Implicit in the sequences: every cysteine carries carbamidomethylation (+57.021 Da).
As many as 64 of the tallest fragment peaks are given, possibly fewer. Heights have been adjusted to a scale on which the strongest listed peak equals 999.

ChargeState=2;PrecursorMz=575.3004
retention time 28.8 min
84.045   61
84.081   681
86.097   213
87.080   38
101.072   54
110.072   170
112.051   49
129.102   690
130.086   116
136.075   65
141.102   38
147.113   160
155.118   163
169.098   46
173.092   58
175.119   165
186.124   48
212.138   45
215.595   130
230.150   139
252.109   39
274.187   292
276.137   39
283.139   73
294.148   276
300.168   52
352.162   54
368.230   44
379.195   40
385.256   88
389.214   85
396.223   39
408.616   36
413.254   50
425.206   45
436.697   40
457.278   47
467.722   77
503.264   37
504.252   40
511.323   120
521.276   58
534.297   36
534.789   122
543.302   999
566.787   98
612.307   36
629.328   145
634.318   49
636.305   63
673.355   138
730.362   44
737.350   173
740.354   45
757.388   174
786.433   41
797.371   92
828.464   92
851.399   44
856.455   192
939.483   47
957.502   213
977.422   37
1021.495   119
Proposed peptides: {"KGNITDQVM(+15.99)K": 0.99}
Formula: C47H84N14O17S
Precursor error: +0.3 ppm
Matched intensity: 71%
Source protein: Deoxyribose-phosphate aldolase (deoC, D8DXN3)
Species: Segatella baroniae
Observed mass: 1148.586 Da
Fragment matches:
84.045   61 "immonium Q-17"
84.081   681 "immonium K-17"
86.097   213 "immonium L/I"
87.080   38 "unassigned"
101.072   54 "immonium Q"
110.072   170 "unassigned"
112.051   49 "unassigned"
129.102   690 "y1-18"
130.086   116 "y1-17"
136.075   65 "unassigned"
141.102   38 "unassigned"
147.113   160 "y1"
155.118   163 "unassigned"
169.098   46 "b2-17"
173.092   58 "unassigned"
175.119   165 "unassigned"
186.124   48 "b2"
212.138   45 "unassigned"
215.595   130 "unassigned"
230.150   139 "y2-64"
252.109   39 "unassigned"
274.187   292 "unassigned"
276.137   39 "y2-18"
283.139   73 "b3-17"
294.148   276 "y2"
300.168   52 "b3"
352.162   54 "unassigned"
368.230   44 "unassigned"
379.195   40 "b7^2"
385.256   88 "a4"
389.214   85 "unassigned"
396.223   39 "b4-17"
408.616   36 "unassigned"
413.254   50 "b4"
425.206   45 "unassigned"
436.697   40 "unassigned"
457.278   47 "y4-64"
467.722   77 "unassigned"
503.264   37 "y4-18"
504.252   40 "y4-17"
511.323   120 "unassigned"
521.276   58 "y4"
534.297   36 "unassigned"
534.789   122 "unassigned"
543.302   999 "precursor-64^2"
566.787   98 "precursor-17^2"
612.307   36 "b6-17"
629.328   145 "b6"
634.318   49 "unassigned"
636.305   63 "y5"
673.355   138 "y6-64"
730.362   44 "unassigned"
737.350   173 "y6"
740.354   45 "b7-17"
757.388   174 "b7"
786.433   41 "y7-64"
797.371   92 "unassigned"
828.464   92 "a8"
851.399   44 "unassigned"
856.455   192 "b8"
939.483   47 "unassigned"
957.502   213 "y9-64"
977.422   37 "unassigned"
1021.495   119 "y9"

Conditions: Sample: Segatella baroniae B14. The sample: strain: B14; material: cells; medium: M2-B. Digestion of the proteins employed trypsin. Which instrument and fragmentation? Q Exactive HF and HCD.